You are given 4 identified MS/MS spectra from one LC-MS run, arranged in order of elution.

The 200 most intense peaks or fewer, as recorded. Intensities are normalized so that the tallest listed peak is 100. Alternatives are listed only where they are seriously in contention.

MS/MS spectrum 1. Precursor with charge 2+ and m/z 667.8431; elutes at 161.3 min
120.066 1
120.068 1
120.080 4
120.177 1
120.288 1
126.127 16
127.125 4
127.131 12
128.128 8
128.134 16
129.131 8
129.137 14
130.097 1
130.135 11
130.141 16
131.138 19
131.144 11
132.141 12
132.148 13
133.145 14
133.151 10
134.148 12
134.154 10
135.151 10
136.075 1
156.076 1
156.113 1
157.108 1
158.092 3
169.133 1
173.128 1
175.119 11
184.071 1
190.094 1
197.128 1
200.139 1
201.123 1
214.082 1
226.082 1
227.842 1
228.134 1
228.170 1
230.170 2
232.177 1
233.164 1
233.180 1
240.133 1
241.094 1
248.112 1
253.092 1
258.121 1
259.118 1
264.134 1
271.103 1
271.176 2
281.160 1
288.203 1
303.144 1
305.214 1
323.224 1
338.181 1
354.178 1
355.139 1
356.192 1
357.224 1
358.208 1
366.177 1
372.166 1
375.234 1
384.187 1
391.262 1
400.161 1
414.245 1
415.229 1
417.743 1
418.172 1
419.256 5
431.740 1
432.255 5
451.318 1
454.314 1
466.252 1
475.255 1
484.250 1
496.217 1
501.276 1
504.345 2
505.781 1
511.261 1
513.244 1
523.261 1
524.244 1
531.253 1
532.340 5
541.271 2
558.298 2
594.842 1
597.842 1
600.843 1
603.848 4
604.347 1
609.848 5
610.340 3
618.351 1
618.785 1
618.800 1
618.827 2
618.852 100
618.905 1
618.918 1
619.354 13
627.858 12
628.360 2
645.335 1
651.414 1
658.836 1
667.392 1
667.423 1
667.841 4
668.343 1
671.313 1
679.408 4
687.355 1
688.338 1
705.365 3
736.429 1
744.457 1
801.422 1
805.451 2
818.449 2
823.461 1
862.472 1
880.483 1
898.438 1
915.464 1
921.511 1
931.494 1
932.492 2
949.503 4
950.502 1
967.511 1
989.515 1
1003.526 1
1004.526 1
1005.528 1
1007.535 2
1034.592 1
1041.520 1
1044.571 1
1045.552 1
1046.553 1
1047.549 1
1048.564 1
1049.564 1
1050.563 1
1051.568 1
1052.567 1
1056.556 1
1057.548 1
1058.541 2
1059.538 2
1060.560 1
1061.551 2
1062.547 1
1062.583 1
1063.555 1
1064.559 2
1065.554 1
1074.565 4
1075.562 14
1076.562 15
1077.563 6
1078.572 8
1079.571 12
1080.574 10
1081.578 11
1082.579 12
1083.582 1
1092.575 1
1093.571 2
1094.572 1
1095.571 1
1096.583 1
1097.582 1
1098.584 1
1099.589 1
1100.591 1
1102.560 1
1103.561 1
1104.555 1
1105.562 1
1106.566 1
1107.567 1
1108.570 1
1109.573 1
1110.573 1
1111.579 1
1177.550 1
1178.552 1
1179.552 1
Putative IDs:
1. (tmtpro)-NLFGS(ph)GSLR | 98%
Calculated monoisotopic mass: 1333.6716 Da
Cleavages seen: 8 of 8
Source protein: Kinesin-like protein KIF1A (KIF1A, Q12756)
Stretches of unproven order: none
Assignments: y1 +R (175.119); y2 +L (288.203); y3 +S (375.234); y4 +G (432.255); b1 +(tmtpro)-N (419.256); b2 +L (532.340); b3 +F (679.408); b4 +G (736.429); y1-18 (157.108); y1-17 (158.092); y2-17 (271.176); y3-18 (357.224); y3-17 (358.208); y4-18 (414.245); y4-17 (415.229); y5-98 (501.276); y6-98 (558.298); y7-98 (705.365); y8-98 (818.449); b5-98 (805.451); b6-98 (862.472); b7-98 (949.503); b8-98 (1062.583); a1 (391.262); a2 (504.345); a3 (651.414); prec-98^2+ (618.852); prec-18^2+ (658.836); prec^2+ (667.841); internal SL-28 (173.128); internal SL (201.123); F immonium (120.080); cleaved tag (305.214); tag reporter (126.127); tag reporter (127.125); tag reporter (127.131); tag reporter (128.128); tag reporter (128.134); tag reporter (129.131); tag reporter (129.137); tag reporter (130.135); tag reporter (130.141); tag reporter (131.138); tag reporter (131.144); tag reporter (132.141); tag reporter (132.148); tag reporter (133.145); tag reporter (133.151); tag reporter (134.148); tag reporter (134.154); tag reporter (135.151); prec-98^2+ iso1 (619.354); prec^2+ iso1 (668.343); b7-98 iso1 (950.502)

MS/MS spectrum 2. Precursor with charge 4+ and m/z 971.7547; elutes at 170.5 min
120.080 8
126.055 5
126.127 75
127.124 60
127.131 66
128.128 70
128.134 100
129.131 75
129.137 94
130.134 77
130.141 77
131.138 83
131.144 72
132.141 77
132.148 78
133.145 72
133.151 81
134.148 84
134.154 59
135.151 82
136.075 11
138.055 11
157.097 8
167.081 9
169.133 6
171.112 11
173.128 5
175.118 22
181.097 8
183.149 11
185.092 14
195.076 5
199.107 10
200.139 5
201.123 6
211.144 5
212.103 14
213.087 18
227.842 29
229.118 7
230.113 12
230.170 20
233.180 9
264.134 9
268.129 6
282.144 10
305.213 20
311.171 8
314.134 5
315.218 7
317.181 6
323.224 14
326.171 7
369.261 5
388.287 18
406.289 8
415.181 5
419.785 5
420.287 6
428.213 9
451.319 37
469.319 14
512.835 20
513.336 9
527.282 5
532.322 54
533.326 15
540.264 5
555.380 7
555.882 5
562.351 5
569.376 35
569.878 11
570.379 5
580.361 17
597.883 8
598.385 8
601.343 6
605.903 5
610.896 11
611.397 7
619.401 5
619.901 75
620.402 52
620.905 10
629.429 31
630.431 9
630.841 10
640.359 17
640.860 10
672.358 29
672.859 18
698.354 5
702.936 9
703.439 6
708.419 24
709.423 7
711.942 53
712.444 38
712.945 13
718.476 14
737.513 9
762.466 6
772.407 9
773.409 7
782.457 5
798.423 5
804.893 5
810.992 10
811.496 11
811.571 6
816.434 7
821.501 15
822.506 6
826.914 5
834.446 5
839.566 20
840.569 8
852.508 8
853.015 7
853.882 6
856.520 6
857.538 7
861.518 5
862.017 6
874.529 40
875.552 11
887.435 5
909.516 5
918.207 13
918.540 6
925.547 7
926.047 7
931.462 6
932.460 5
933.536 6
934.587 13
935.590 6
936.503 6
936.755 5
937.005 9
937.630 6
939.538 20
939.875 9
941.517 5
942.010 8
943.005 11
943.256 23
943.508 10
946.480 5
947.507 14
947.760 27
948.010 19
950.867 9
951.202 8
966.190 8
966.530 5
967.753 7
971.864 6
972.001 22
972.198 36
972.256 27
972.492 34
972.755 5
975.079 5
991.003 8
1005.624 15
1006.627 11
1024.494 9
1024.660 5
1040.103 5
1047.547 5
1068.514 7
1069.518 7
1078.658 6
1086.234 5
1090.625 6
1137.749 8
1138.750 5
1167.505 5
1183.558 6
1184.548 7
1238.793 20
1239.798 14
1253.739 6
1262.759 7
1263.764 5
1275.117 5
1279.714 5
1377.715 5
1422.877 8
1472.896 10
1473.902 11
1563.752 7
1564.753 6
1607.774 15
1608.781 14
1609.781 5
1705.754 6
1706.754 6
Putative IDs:
1. (tmtpro)-K(tmtpro)TVSLTPSPTTQVETPDLVDHDNTS(ph)PLFR | 95%
Calculated monoisotopic mass: 3882.9902 Da
Cleavages seen: 14 of 28
Source protein: Tyrosine-protein phosphatase non-receptor type 12 (PTPN12, Q05209)
Stretches of unproven order: P7-S8, P9-T10, E14-T15, P16-S25, P26-F28
Assignments: y1 +R (175.118); y4 +PLF (532.322); y14 (1705.754); b1 +(tmtpro)-K(tmtpro) (737.513); b1^2+ (369.261); b2^2+ +T (419.785); b3 +V (937.630); b3^2+ (469.319); b4 +S (1024.660); b4^2+ (512.835); b5 +L (1137.749); b5^2+ (569.376); b6 +T (1238.793); b6^2+ (619.901); b8 +PS (1422.877); b8^2+ (711.942); b10^2+ +PT (810.992); b11^2+ +T (861.518); b12^2+ +Q (925.547); b13^2+ +V (975.079); y5-98 (601.343); y7-98 (816.434); y8-98 (931.462); y9-98 (1068.514); y12-98^2+ (698.354); y14-98 (1607.774); b6-18^2+ (610.896); b8-18^2+ (702.936); b11-18^2+ (852.508); internal PSP-18 (264.134); internal PSP (282.144); internal TPD (314.134); internal PDL (326.171); internal PTTQ (428.213); internal PTTQV (527.282); internal PDLVD (540.264); F immonium (120.080); cleaved tag (305.213); tag reporter (126.127); tag reporter (127.124); tag reporter (127.131); tag reporter (128.128); tag reporter (128.134); tag reporter (129.131); tag reporter (129.137); tag reporter (130.134); tag reporter (130.141); tag reporter (131.138); tag reporter (131.144); tag reporter (132.141); tag reporter (132.148); tag reporter (133.145); tag reporter (133.151); tag reporter (134.148); tag reporter (134.154); tag reporter (135.151); b4^2+ iso1 (513.336); y4 iso1 (533.326); b5^2+ iso1 (569.878); b5^2+ iso2 (570.379); b6-18^2+ iso1 (611.397); b6^2+ iso1 (620.402); b6^2+ iso2 (620.905); b8-18^2+ iso1 (703.439); b8^2+ iso1 (712.444); b8^2+ iso2 (712.945); b10^2+ iso1 (811.496); b11-18^2+ iso1 (853.015); b11^2+ iso1 (862.017); b12^2+ iso1 (926.047); y8-98 iso1 (932.460); y9-98 iso1 (1069.518); b5 iso1 (1138.750); b6 iso1 (1239.798); y14-98 iso1 (1608.781); y14-98 iso2 (1609.781); y14 iso1 (1706.754)

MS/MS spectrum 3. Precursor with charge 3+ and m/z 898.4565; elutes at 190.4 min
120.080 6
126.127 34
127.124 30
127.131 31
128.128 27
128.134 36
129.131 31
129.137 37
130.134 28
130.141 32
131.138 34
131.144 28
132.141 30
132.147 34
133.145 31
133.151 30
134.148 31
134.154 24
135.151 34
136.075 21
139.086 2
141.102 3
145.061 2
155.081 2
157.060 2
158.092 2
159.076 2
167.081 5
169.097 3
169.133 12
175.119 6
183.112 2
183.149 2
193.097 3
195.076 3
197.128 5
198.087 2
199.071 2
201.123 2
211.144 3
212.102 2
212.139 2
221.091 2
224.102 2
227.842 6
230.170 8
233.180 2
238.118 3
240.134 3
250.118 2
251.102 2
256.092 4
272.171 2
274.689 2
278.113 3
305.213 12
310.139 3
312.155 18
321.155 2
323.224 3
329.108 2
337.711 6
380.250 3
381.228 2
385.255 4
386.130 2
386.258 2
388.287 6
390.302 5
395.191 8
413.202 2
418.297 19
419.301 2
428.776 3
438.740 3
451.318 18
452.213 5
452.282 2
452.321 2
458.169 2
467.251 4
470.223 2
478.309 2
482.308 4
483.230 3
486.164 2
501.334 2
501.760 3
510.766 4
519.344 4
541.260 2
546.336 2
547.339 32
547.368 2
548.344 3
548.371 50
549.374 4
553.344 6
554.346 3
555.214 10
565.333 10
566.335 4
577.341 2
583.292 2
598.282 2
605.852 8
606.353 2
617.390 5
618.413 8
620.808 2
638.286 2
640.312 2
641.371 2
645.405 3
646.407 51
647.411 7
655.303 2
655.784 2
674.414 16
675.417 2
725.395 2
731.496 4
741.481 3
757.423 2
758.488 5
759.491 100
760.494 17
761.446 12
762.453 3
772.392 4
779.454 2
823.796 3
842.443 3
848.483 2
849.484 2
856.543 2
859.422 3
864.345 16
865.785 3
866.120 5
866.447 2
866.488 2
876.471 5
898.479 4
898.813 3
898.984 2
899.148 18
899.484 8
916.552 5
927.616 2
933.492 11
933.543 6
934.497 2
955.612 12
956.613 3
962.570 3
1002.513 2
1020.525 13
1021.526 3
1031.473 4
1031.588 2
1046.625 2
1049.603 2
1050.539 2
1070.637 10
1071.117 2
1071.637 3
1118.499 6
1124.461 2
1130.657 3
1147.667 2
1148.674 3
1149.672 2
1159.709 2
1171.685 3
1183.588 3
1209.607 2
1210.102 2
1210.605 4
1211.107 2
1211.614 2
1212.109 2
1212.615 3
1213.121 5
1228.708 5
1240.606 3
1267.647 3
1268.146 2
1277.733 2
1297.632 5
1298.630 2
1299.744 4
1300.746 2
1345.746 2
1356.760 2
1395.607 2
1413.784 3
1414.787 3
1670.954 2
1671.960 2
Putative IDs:
1. (tmtpro)-IEVLPVDTGAGGYSGNSGS(ph)PK(tmtpro) | 99%
Calculated monoisotopic mass: 2692.3606 Da
Cleavages seen: 16 of 20
Source protein: USP6 N-terminal-like protein (USP6NL, Q92738)
Stretches of unproven order: Y13-N16, G18-S19
Assignments: y1 +K(tmtpro) (451.318); y2 +P (548.371); y2^2+ (274.689); y4 +GS(ph) (772.392); y5 +S (859.422); b1 +(tmtpro)-I (418.297); b2 +E (547.339); b3 +V (646.407); b4 +L (759.491); b5 +P (856.543); b6 +V (955.612); b7 +D (1070.637); b8 +T (1171.685); b9 +G (1228.708); b10 +A (1299.744); b11 +G (1356.760); b12 +G (1413.784); y3-98 (617.390); y4-98 (674.414); y4-98^2+ (337.711); y5-98 (761.446); y5-98^2+ (381.228); b4-18 (741.481); a1 (390.302); a2 (519.344); a3 (618.413); a4 (731.496); a6 (927.616); internal SG (145.061); internal TG (159.076); internal PV-28 (169.133); internal LP-28 (183.149); internal GY-28 (193.097); internal PV (197.128); internal LP (211.144); internal GY (221.091); internal YS (251.102); internal GGY (278.113); internal PVD (312.155); internal PVDT (413.202); internal PVDTG (470.223); internal PVDTGA (541.260); Y immonium (136.075); cleaved tag (305.213); tag reporter (126.127); tag reporter (127.124); tag reporter (127.131); tag reporter (128.128); tag reporter (128.134); tag reporter (129.131); tag reporter (129.137); tag reporter (130.134); tag reporter (130.141); tag reporter (131.138); tag reporter (131.144); tag reporter (132.141); tag reporter (132.147); tag reporter (133.145); tag reporter (133.151); tag reporter (134.148); tag reporter (134.154); tag reporter (135.151); b1 iso1 (419.301); y1 iso1 (452.321); b2 iso1 (548.344); y2 iso1 (549.374); b3 iso1 (647.411); y4-98 iso1 (675.417); b4 iso1 (760.494); y5-98 iso1 (762.453); b6 iso1 (956.613); b7 iso1 (1071.637); b10 iso1 (1300.746); b12 iso1 (1414.787)

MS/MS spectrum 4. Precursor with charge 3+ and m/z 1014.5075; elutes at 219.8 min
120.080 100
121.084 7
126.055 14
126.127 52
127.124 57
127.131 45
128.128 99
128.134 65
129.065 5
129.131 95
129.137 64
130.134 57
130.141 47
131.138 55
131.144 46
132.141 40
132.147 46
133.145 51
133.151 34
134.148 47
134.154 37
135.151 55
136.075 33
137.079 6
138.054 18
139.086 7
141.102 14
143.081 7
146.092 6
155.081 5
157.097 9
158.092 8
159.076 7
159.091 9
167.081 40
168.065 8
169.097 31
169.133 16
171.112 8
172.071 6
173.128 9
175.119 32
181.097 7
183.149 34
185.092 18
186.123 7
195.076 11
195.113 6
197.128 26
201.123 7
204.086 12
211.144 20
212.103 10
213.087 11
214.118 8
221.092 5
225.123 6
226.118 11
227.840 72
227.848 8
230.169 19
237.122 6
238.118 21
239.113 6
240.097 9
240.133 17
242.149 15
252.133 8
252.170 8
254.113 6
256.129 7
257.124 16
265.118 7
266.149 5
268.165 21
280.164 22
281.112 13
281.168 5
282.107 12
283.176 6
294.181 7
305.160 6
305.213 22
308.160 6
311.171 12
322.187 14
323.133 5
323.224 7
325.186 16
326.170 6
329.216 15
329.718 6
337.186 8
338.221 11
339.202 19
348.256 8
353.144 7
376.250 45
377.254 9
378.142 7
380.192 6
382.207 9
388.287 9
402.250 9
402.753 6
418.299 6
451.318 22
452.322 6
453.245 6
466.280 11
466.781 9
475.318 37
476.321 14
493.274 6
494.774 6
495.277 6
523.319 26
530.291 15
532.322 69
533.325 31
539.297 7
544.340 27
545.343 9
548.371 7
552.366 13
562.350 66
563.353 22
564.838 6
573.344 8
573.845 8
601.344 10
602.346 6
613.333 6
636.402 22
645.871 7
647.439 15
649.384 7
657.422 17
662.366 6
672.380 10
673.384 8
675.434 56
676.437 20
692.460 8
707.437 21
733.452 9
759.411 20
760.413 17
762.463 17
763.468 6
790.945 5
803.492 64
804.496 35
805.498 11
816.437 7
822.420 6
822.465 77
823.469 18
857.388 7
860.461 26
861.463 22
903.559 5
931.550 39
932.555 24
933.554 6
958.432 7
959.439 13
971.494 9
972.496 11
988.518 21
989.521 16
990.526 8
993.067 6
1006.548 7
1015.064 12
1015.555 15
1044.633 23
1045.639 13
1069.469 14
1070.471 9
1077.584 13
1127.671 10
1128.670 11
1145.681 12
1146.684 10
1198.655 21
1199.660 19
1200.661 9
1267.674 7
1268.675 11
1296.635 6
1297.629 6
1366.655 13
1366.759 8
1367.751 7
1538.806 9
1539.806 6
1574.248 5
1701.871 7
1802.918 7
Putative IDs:
1. (tmtpro)-AVSLQQLTYGNVS(ph)PIQTSAS(ph)PLFR | 90%
2. (tmtpro)-AVSLQQLTY(ph)GNVSPIQTSAS(ph)PLFR | 5%
Calculated monoisotopic mass: 3040.4997 Da
Cleavages seen: 14 of 23
Source protein: Poly(A) RNA polymerase GLD2 (TENT2, Q6PIY7)
Stretches of unproven order: Y9-S13, P14-Q16, S18-S20, P21-L22
Assignments for the leading candidate: y1 +R (175.119); y2 +F (322.187); y4 +PL (532.322); y7 +SAS(ph) (857.388); y8 +T (958.432); y11 +PIQ (1296.635); b1 +(tmtpro)-A (376.250); b2 +V (475.318); b3 +S (562.350); b4 +L (675.434); b5 +Q (803.492); b6 +Q (931.550); b7 +L (1044.633); b8 +T (1145.681); y1-17 (158.092); y2-17 (305.160); y5-98 (601.344); y6-98 (672.380); y7-98 (759.411); y8-98 (860.461); y9-98 (988.518); y9-17 (1069.469); y11-98 (1198.655); b3-18 (544.340); b4-18 (657.422); b8-18 (1127.671); a1 (348.256); a4 (647.439); a6 (903.559); internal SA (159.076); internal GN (172.071); internal SL-28 (173.128); internal PI-28 (183.149); internal NV-28 (186.123); internal SL (201.123); internal PI (211.144); internal NV (214.118); internal YG (221.092); internal TY-28 (237.122); internal LQ (242.149); internal QQ (257.124); internal TY (265.118); internal PIQ (339.202); internal S(ph)PI (378.142); F immonium (120.080); Y immonium (136.075); cleaved tag (305.213); tag reporter (126.127); tag reporter (127.124); tag reporter (127.131); tag reporter (128.128); tag reporter (128.134); tag reporter (129.131); tag reporter (129.137); tag reporter (130.134); tag reporter (130.141); tag reporter (131.138); tag reporter (131.144); tag reporter (132.141); tag reporter (132.147); tag reporter (133.145); tag reporter (133.151); tag reporter (134.148); tag reporter (134.154); tag reporter (135.151); F immonium iso1 (121.084); Y immonium iso1 (137.079); b1 iso1 (377.254); b2 iso1 (476.321); y4 iso1 (533.325); b3-18 iso1 (545.343); b3 iso1 (563.353); y5-98 iso1 (602.346); y6-98 iso1 (673.384); b4 iso1 (676.437); y7-98 iso1 (760.413); b5 iso1 (804.496); b5 iso2 (805.498); y8-98 iso1 (861.463); b6 iso1 (932.555); b6 iso2 (933.554); y9-98 iso1 (989.521); y9-98 iso2 (990.526); b7 iso1 (1045.639); y9-17 iso1 (1070.471); b8-18 iso1 (1128.670); b8 iso1 (1146.684); y11-98 iso1 (1199.660); y11-98 iso2 (1200.661); y11 iso1 (1297.629)

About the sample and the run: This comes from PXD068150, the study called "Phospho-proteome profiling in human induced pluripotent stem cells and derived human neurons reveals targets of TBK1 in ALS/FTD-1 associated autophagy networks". Sample source (organism): Homo sapiens. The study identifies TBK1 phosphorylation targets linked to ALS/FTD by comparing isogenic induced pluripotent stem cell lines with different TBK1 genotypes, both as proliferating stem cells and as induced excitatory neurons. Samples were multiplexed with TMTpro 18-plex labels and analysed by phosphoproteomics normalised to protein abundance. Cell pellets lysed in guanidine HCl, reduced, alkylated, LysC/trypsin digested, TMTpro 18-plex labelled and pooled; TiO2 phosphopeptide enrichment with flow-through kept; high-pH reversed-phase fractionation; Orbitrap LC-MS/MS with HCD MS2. Conditions of this sample: method: TMTpro 18-plex, Orbitrap HCD MS2. Protein digestion was performed with trypsin. Fragmentation type: HCD.